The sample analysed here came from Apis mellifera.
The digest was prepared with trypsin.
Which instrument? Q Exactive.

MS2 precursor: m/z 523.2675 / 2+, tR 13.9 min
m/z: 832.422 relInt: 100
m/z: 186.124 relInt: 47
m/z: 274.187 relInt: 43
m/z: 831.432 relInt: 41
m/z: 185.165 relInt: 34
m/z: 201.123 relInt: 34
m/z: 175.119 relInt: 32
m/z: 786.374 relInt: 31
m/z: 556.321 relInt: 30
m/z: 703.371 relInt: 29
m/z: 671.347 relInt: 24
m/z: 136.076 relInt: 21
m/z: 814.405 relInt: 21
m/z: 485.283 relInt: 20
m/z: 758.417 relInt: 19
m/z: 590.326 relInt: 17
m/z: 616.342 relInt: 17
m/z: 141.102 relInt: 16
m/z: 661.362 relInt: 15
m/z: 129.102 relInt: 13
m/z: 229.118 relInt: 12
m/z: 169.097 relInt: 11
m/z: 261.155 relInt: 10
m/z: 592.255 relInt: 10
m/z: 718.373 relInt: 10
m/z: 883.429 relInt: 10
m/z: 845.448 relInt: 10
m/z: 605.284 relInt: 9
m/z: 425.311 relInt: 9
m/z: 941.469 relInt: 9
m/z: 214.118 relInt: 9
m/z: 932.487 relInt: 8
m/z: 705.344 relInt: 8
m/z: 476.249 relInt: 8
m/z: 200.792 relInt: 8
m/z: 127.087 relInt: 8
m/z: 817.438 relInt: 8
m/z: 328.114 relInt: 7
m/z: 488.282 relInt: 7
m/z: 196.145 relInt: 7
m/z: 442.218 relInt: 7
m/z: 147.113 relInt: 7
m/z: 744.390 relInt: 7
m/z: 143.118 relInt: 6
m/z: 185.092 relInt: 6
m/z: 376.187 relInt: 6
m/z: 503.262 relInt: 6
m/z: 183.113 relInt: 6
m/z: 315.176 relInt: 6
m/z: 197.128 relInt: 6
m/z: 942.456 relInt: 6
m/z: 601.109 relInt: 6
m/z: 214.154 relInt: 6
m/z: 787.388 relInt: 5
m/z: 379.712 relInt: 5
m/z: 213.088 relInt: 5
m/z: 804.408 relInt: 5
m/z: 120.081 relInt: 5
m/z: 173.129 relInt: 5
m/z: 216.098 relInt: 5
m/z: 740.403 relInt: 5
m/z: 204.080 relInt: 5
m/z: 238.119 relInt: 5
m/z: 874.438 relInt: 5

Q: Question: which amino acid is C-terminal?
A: R = arginine.

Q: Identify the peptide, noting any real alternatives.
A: NVESINDVR (prob. 0.99)

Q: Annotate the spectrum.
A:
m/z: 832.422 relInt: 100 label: y7
m/z: 186.124 relInt: 47 label: a2
m/z: 274.187 relInt: 43 label: y2
m/z: 831.432 relInt: 41 label: ?
m/z: 185.165 relInt: 34 label: ?
m/z: 201.123 relInt: 34 label: ?
m/z: 175.119 relInt: 32 label: y1
m/z: 786.374 relInt: 31 label: ?
m/z: 556.321 relInt: 30 label: ?
m/z: 703.371 relInt: 29 label: y6
m/z: 671.347 relInt: 24 label: ?
m/z: 136.076 relInt: 21 label: ?
m/z: 814.405 relInt: 21 label: y7-H2O
m/z: 485.283 relInt: 20 label: ?
m/z: 758.417 relInt: 19 label: ?
m/z: 590.326 relInt: 17 label: ?
m/z: 616.342 relInt: 17 label: y5
m/z: 141.102 relInt: 16 label: ?
m/z: 661.362 relInt: 15 label: ?
m/z: 129.102 relInt: 13 label: ?
m/z: 229.118 relInt: 12 label: ?
m/z: 169.097 relInt: 11 label: ?
m/z: 261.155 relInt: 10 label: ?
m/z: 592.255 relInt: 10 label: ?
m/z: 718.373 relInt: 10 label: ?
m/z: 883.429 relInt: 10 label: ?
m/z: 845.448 relInt: 10 label: ?
m/z: 605.284 relInt: 9 label: ?
m/z: 425.311 relInt: 9 label: ?
m/z: 941.469 relInt: 9 label: ?
m/z: 214.118 relInt: 9 label: b2
m/z: 932.487 relInt: 8 label: ?
m/z: 705.344 relInt: 8 label: ?
m/z: 476.249 relInt: 8 label: ?
m/z: 200.792 relInt: 8 label: ?
m/z: 127.087 relInt: 8 label: ?
m/z: 817.438 relInt: 8 label: ?
m/z: 328.114 relInt: 7 label: ?
m/z: 488.282 relInt: 7 label: ?
m/z: 196.145 relInt: 7 label: ?
m/z: 442.218 relInt: 7 label: ?
m/z: 147.113 relInt: 7 label: ?
m/z: 744.390 relInt: 7 label: ?
m/z: 143.118 relInt: 6 label: ?
m/z: 185.092 relInt: 6 label: ?
m/z: 376.187 relInt: 6 label: ?
m/z: 503.262 relInt: 6 label: y4
m/z: 183.113 relInt: 6 label: ?
m/z: 315.176 relInt: 6 label: ?
m/z: 197.128 relInt: 6 label: ?
m/z: 942.456 relInt: 6 label: ?
m/z: 601.109 relInt: 6 label: ?
m/z: 214.154 relInt: 6 label: ?
m/z: 787.388 relInt: 5 label: ?
m/z: 379.712 relInt: 5 label: ?
m/z: 213.088 relInt: 5 label: ?
m/z: 804.408 relInt: 5 label: ?
m/z: 120.081 relInt: 5 label: ?
m/z: 173.129 relInt: 5 label: ?
m/z: 216.098 relInt: 5 label: ?
m/z: 740.403 relInt: 5 label: ?
m/z: 204.080 relInt: 5 label: ?
m/z: 238.119 relInt: 5 label: ?
m/z: 874.438 relInt: 5 label: ?
Apparently also in the isolation window: YPDDAPNVR/2 at m/z 523.75, with y4 485.283, y5 556.321, y6 671.347, y7 786.374, y8 883.429